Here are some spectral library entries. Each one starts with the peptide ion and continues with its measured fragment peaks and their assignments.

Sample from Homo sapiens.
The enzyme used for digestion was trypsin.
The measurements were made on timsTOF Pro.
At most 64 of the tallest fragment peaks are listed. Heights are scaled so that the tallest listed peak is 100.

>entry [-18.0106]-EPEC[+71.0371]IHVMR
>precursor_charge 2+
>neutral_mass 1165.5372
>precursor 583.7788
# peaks
- mz=237.137 int=3 int(HV)
- mz=271.650 int=3 y4 2+
- mz=276.104 int=7
- mz=289.136 int=3 y2-NH3
- mz=292.128 int=2
- mz=294.178 int=2
- mz=305.159 int=2
- mz=306.162 int=26 y2
- mz=307.169 int=5
- mz=308.164 int=3
- mz=338.137 int=11 b3
- mz=388.207 int=3 y3-NH3
- mz=389.149 int=4
- mz=397.210 int=2
- mz=405.229 int=33 y3
- mz=405.248 int=2
- mz=407.158 int=23
- mz=407.222 int=5
- mz=415.214 int=11 y6 2+
- mz=415.710 int=2
- mz=423.235 int=2
- mz=425.254 int=2
- mz=467.164 int=2
- mz=470.730 int=2 y7-H2O 2+
- mz=471.226 int=2 y7-NH3 2+
- mz=476.753 int=2
- mz=479.733 int=2 y7 2+
- mz=484.189 int=26 a4
- mz=492.245 int=13
- mz=512.182 int=4 b4
- mz=520.240 int=9
- mz=525.264 int=12 y4-NH3
- mz=527.249 int=2
- mz=528.264 int=4 y8 2+
- mz=536.227 int=3
- mz=542.287 int=100 y4
- mz=542.307 int=3
- mz=544.288 int=8
- mz=548.259 int=3
- mz=568.285 int=2
- mz=574.774 int=6 p-H2O 2+
- mz=574.825 int=2
- mz=575.266 int=2 p-NH3 2+
- mz=575.769 int=6
- mz=597.271 int=2 a5
- mz=601.342 int=2
- mz=618.351 int=2
- mz=625.273 int=3 b5
- mz=638.359 int=2
- mz=655.373 int=34 y5
- mz=698.394 int=3
- mz=734.332 int=14 a6
- mz=762.325 int=20 b6
- mz=764.317 int=2
- mz=774.439 int=2
- mz=813.395 int=3
- mz=829.415 int=13 y6
- mz=830.420 int=15
- mz=833.409 int=3
- mz=834.401 int=4
- mz=861.391 int=13 b7
- mz=940.452 int=3 y7-H2O
- mz=958.461 int=13 y7
- mz=992.427 int=4 b8
P(correct): 0.90

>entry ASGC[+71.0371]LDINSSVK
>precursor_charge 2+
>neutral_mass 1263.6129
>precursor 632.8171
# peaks
- mz=260.143 int=6
- mz=285.120 int=7
- mz=294.156 int=5
- mz=319.104 int=5
- mz=327.168 int=4
- mz=333.214 int=10 y3
- mz=345.163 int=4
- mz=362.147 int=14 a4
- mz=370.214 int=5
- mz=380.196 int=3
- mz=390.144 int=9 b4
- mz=398.206 int=4
- mz=420.249 int=13 y4
- mz=460.185 int=6 int(GC[+71.0371]LD)
- mz=466.257 int=4
- mz=468.245 int=3
- mz=485.246 int=3
- mz=492.231 int=3
- mz=501.213 int=3
- mz=503.228 int=8 b5
- mz=518.322 int=4
- mz=520.246 int=3
- mz=525.269 int=14 y9 2+
- mz=534.291 int=26 y5
- mz=535.286 int=10
- mz=545.246 int=4
- mz=545.282 int=7
- mz=547.218 int=5
- mz=571.294 int=3
- mz=572.155 int=3
- mz=593.279 int=4
- mz=597.297 int=3 y11 2+
- mz=598.288 int=6
- mz=600.293 int=8
- mz=606.719 int=4
- mz=618.252 int=3 b6
- mz=624.311 int=9
- mz=624.346 int=4
- mz=636.311 int=11
- mz=637.306 int=5
- mz=643.320 int=7
- mz=647.372 int=33 y6
- mz=648.389 int=5
- mz=663.344 int=3
- mz=690.293 int=3
- mz=703.341 int=3
- mz=711.385 int=4
- mz=712.373 int=6
- mz=713.329 int=4 b7-H2O
- mz=736.374 int=4
- mz=744.390 int=4 y7-H2O
- mz=745.371 int=5 y7-NH3
- mz=755.357 int=3
- mz=762.397 int=100 y7
- mz=764.395 int=12
- mz=875.482 int=100 y8
- mz=886.458 int=6
- mz=907.496 int=5
- mz=929.494 int=8
- mz=942.451 int=4
- mz=1049.531 int=21 y9
- mz=1106.552 int=27 y10
- mz=1193.589 int=5 y11
- mz=1194.574 int=7
P(correct): 0.99

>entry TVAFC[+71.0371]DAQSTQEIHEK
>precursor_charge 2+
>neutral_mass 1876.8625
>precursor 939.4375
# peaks
- mz=190.053 int=3
- mz=241.093 int=3
- mz=254.167 int=4
- mz=272.170 int=20
- mz=281.119 int=3
- mz=297.125 int=4
- mz=303.176 int=3
- mz=322.127 int=4
- mz=359.140 int=4
- mz=362.128 int=4
- mz=386.214 int=5
- mz=387.139 int=7
- mz=388.223 int=3
- mz=389.187 int=3
- mz=391.237 int=9 a4
- mz=405.144 int=24
- mz=413.220 int=16 y3
- mz=419.233 int=7 b4
- mz=430.143 int=4
- mz=456.157 int=20
- mz=457.145 int=4
- mz=474.164 int=17
- mz=488.251 int=5
- mz=492.182 int=4
- mz=508.193 int=8
- mz=526.297 int=8 y4
- mz=587.250 int=27
- mz=631.277 int=3
- mz=631.295 int=6
- mz=638.810 int=12
- mz=646.332 int=11
- mz=655.342 int=10 y5
- mz=657.337 int=4
- mz=686.841 int=3
- mz=695.349 int=4
- mz=705.349 int=4
- mz=708.295 int=11 b6
- mz=730.323 int=6 y12 2+
- mz=760.376 int=5
- mz=783.394 int=4 y6
- mz=795.868 int=4
- mz=803.866 int=13 y13 2+
- mz=830.380 int=5 y14-H2O 2+
- mz=837.402 int=5
- mz=839.382 int=21 y14 2+
- mz=867.381 int=4
- mz=888.432 int=8
- mz=907.399 int=4 b8
- mz=930.919 int=7 p-NH3 2+
- mz=933.951 int=4
- mz=935.364 int=4
- mz=971.477 int=15 y8
- mz=973.485 int=6
- mz=1099.539 int=10 y9
- mz=1101.550 int=5
- mz=1170.584 int=8 y10
- mz=1171.572 int=6
- mz=1172.589 int=4
- mz=1179.554 int=5
- mz=1276.604 int=100
- mz=1278.590 int=5
- mz=1285.603 int=16 y11
- mz=1286.588 int=6
- mz=1461.667 int=5
P(correct): 0.99

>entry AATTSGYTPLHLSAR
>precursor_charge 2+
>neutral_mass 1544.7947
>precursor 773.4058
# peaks
- mz=272.126 int=3
- mz=300.154 int=4
- mz=309.153 int=3
- mz=327.166 int=12 b4-H2O
- mz=328.163 int=3
- mz=331.160 int=4
- mz=333.190 int=14 y3
- mz=387.784 int=3
- mz=396.186 int=6
- mz=409.176 int=5
- mz=414.201 int=4 b5-H2O
- mz=432.208 int=4 b5
- mz=435.201 int=6
- mz=446.276 int=12 y4
- mz=447.764 int=6 y8 2+
- mz=448.257 int=3
- mz=453.214 int=13
- mz=471.224 int=8 b6-H2O
- mz=477.239 int=3
- mz=482.225 int=4
- mz=489.237 int=6 b6
- mz=510.223 int=5
- mz=558.308 int=5
- mz=563.246 int=6
- mz=566.306 int=3 y5-NH3
- mz=583.331 int=14 y5
- mz=601.320 int=12 y11 2+
- mz=616.273 int=5
- mz=624.290 int=4
- mz=634.278 int=5 b7-H2O
- mz=642.839 int=8 y12-H2O 2+
- mz=651.845 int=8 y12 2+
- mz=652.295 int=9 b7
- mz=664.297 int=3
- mz=671.346 int=4
- mz=671.844 int=4
- mz=684.355 int=3
- mz=684.860 int=6
- mz=693.866 int=8
- mz=696.423 int=4 y6
- mz=702.367 int=19 y13 2+
- mz=717.317 int=5
- mz=720.368 int=3
- mz=736.337 int=4
- mz=737.891 int=5 y14 2+
- mz=738.903 int=3
- mz=746.389 int=3
- mz=764.404 int=7 p-H2O 2+
- mz=764.900 int=17 p-NH3 2+
- mz=793.469 int=100 y7
- mz=850.490 int=4
- mz=877.490 int=4 y8-NH3
- mz=894.515 int=43 y8
- mz=1057.576 int=13 y9
- mz=1100.510 int=3
- mz=1100.539 int=4 b11
- mz=1114.601 int=30 y10
- mz=1183.594 int=3
- mz=1201.630 int=32 y11
- mz=1203.659 int=4
- mz=1213.616 int=6 b12
- mz=1214.632 int=9
- mz=1302.674 int=9 y12
- mz=1304.692 int=4
P(correct): 0.99